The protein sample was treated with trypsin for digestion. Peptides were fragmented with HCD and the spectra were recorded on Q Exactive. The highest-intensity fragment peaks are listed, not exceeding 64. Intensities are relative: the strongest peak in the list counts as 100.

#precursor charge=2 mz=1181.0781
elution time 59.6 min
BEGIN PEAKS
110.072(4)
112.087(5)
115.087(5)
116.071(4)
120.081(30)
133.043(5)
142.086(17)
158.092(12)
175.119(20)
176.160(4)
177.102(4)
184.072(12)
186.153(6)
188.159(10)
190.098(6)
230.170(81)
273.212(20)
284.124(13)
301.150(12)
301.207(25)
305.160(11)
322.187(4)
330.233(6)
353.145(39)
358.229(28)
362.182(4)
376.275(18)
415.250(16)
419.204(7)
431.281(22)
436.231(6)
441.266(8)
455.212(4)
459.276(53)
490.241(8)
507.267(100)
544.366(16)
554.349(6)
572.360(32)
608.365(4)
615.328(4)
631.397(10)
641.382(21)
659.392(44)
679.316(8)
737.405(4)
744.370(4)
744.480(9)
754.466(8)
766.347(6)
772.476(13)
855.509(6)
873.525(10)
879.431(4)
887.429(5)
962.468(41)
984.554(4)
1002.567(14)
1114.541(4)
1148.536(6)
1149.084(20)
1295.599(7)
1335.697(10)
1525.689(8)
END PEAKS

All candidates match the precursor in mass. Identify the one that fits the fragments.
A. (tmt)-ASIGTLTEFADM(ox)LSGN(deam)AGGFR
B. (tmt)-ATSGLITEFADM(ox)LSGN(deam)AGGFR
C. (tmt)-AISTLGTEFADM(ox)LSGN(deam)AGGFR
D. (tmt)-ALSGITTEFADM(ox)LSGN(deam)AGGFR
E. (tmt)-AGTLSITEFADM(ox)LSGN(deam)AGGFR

E, that is, (tmt)-AGTLSITEFADM(ox)LSGN(deam)AGGFR.

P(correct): 99%
Explained peaks:
112.087,immonium R-NH3
120.081,immonium F
158.092,y1-NH3+
175.119,y1+
230.170,cleaved tag
273.212,a1+
301.207,b1+
305.160,y2-NH3+
322.187,y2+
330.233,a2+
358.229,b2+
362.182,y3-NH3+
419.204,y4-NH3+
431.281,a3+
436.231,y4+
441.266,b3-H2O+
459.276,b3+
490.241,y5-NH3+
507.267,y5+
544.366,a4+
554.349,b4-H2O+
572.360,b4+
631.397,a5+
641.382,b5-H2O+
659.392,b5+
679.316,y7+
744.480,a6+
754.466,b6-H2O+
766.347,y8+
772.476,b6+
855.509,b7-H2O+
873.525,b7+
879.431,y9+
962.468,y10-CH4SO+
984.554,b8-H2O+
1002.567,b8+
1148.536,y12-CH4SO+
1149.084,precursor-CH4SO++
1295.599,y13-CH4SO+
1335.697,b11+
1525.689,y15-CH4SO+